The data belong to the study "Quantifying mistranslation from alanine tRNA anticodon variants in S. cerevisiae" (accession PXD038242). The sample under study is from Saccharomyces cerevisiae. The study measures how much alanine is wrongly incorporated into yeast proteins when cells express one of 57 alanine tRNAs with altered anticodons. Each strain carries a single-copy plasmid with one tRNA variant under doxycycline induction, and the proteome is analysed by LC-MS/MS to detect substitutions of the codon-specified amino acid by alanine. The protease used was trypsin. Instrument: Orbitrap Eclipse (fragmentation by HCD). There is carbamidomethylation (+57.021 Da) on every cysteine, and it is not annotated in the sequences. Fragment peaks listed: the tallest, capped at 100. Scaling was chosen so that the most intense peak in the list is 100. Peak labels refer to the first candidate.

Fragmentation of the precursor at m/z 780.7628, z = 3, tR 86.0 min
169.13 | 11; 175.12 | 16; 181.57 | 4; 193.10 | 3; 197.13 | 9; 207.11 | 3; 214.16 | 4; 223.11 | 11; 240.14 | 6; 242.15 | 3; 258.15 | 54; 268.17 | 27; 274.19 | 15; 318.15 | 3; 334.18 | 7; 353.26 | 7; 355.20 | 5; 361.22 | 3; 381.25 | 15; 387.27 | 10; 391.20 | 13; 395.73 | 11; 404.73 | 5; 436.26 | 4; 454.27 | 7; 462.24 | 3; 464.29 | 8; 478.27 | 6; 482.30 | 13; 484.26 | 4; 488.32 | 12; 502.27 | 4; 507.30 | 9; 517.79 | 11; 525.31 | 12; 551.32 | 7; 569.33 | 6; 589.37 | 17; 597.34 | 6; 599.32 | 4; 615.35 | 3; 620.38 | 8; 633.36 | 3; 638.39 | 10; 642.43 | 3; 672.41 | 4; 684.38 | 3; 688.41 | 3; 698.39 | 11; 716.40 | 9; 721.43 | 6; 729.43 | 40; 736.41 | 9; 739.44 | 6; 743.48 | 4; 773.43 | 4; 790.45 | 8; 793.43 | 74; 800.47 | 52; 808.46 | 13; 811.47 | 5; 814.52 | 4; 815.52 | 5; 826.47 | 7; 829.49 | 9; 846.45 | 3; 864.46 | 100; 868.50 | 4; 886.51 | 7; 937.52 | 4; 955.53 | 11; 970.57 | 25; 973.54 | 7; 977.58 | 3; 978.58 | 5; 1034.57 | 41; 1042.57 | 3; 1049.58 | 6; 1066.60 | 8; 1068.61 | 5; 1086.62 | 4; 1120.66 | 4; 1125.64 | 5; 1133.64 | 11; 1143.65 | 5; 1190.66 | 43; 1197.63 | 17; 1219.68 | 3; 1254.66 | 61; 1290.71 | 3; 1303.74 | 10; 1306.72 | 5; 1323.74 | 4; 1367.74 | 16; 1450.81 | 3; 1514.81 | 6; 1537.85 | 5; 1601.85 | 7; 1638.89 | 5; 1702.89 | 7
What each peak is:
864.46	y8
793.43	y7
1254.66	y11
258.15	b2
800.47	y8-64
1190.66	y11-64
1034.57	y9
729.43	y7-64
268.17	int(K[Acetyl]P)
970.57	y9-64
1197.63	y10
589.37	y5
1367.74	y12
175.12	y1
381.25	int(PVAL)
274.19	y2
391.20	int(GYK[Acetyl])
808.46	b8-18
482.30	int(PVALT)
488.32	y4
525.31	b5
169.13	int(PV-28)
517.79	y9^2
1133.64	y10-64
955.53	b9-18
638.39	b6
387.27	y3
1303.74	y12-64
507.30	b5-18
736.41	y6
197.13	int(PV)
620.38	b6-18
826.47	b8
1601.85	y14
454.27	b4
973.54	b9
1702.89	y15
334.18	int(YK[Acetyl])
721.43	b7-18
240.14	b2-18
478.27	b9-18^2
569.33	int(PVALTS)
739.44	b7
1514.81	y13
355.20	b3
404.73	b8-18^2
1143.65	b11
1068.61	b10-18
1537.85	y14-64
1125.64	b11-18
1306.72	b12
1638.89	y15-64
436.26	b4-18
599.32	y10^2
214.16	int(K[Acetyl]A-28)
1086.62	b10
672.41	y6-64
1450.81	y13-64
242.15	int(K[Acetyl]A)
462.24	int(GYK[Acetyl]A)
361.22	b7-18^2
846.45	y8-18
684.38	y12^2
Interpretation: SK[Acetyl]PVALTSFLGYK[Acetyl]AGM[Oxidation]TTIVR
Confidence in the match: 90%
Elemental formula: C106H174N26O31S
Calculated mass: 2339.2559 Da
Precursor mass error: +4.6 ppm
Bonds covered: 19 of 20
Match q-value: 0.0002
Protein: Large ribosomal subunit protein uL3 (RPL3, P14126)
Taxon: Saccharomyces cerevisiae
Order taken from the database: S1-K2